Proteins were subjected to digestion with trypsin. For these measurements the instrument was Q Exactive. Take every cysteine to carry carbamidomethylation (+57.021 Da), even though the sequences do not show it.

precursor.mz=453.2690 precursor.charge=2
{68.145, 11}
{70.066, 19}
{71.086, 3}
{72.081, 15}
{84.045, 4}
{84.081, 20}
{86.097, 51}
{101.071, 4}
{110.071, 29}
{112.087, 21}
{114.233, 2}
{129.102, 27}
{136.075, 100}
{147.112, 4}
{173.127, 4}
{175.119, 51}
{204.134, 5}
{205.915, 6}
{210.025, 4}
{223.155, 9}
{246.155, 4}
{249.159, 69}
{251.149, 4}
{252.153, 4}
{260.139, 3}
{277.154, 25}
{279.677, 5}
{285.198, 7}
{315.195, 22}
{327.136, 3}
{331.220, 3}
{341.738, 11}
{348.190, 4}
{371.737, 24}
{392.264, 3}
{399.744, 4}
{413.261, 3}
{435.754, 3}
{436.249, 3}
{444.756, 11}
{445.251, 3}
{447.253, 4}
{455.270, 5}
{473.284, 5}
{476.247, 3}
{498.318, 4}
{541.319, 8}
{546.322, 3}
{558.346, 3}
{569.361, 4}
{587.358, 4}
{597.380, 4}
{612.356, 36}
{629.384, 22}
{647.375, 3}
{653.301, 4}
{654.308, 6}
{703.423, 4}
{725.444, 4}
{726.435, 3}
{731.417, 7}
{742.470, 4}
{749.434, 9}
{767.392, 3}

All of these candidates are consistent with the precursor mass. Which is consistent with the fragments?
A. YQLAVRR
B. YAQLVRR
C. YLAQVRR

Answer: C

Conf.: secure, 99%
Peak assignments:
m/z 175.119: y1
m/z 331.220: y2
m/z 558.346: y4
m/z 279.677: y4^2
m/z 629.384: y5
m/z 315.195: y5^2
m/z 742.470: y6
m/z 371.737: y6^2
m/z 277.154: b2
m/z 348.190: b3
m/z 476.247: b4
m/z 731.417: b6
m/z 413.261: y3-NH3
m/z 541.319: y4-NH3
m/z 612.356: y5-NH3
m/z 725.444: y6-NH3
m/z 249.159: a2
m/z 703.423: a6
m/z 444.756: p-NH3^2
m/z 455.270: int AQVR
m/z 72.081: imm(V)
m/z 84.045: imm(Q-NH3)
m/z 86.097: imm(L/I)
m/z 101.071: imm(Q)
m/z 112.087: imm(R-NH3)
m/z 136.075: imm(Y)
Likely co-fragmented peptide: VGRKGVITVKDGK (3+), giving y1 147.112, y2 204.134, y4 447.253, b5 498.318, y5 546.322, b6 597.380, y6 647.375